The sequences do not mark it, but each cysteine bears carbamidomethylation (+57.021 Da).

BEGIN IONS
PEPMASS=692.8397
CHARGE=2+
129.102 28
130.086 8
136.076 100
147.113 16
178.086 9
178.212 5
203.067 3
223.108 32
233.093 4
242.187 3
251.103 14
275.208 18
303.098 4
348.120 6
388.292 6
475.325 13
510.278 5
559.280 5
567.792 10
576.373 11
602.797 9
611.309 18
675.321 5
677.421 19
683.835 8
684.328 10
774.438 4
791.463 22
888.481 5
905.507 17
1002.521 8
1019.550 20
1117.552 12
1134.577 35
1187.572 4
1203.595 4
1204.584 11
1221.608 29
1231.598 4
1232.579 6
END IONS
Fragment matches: y_1 +K 147.113, y_2 +K 275.208, y_3 +L 388.292, y_4 +S 475.325, y_5 +T 576.373, y_6 +T 677.421, y_7 +N 791.463, y_8 +N 905.507, y_9 +N 1019.550, y_9^2+ 510.278, y_10 +N[Deamidated] 1134.577, y_10^2+ 567.792, y_11 +S 1221.608, y_11^2+ 611.309, b_2 +YS 251.103, y_1-H2O 129.102, y_1-NH3 130.086, y_7-NH3 774.438, y_8-NH3 888.481, y_9-NH3 1002.521, y_10-NH3 1117.552, y_10-NH3^2+ 559.280, y_11-H2O 1203.595, y_11-NH3 1204.584, y_11-NH3^2+ 602.797, b_2-H2O 233.093, b_3-H2O 348.120, a_2 223.108, prec-H2O^2+ 683.835, prec-NH3^2+ 684.328, internal SN[Deamidated] 203.067, internal LK 242.187, Imm-Y 136.076
Hits:
1. YSN[Deamidated]NNNTTSLKK (near certain)
Formula: C57H93N17O23 | Theoretical neutral mass: 1383.6630 Da | Precursor error: +1.3 ppm | Matched intensity: 93% | Observed mass: 1383.665 Da | Residues the ladder does not order: none

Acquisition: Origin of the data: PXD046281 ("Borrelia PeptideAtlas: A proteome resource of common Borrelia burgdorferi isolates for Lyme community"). The material is from Borreliella burgdorferi. Sample details: run type: fraction series; strain: B31-5A4; extract: total proteome, high pH reversed-phase fractionation; fraction: fraction 9.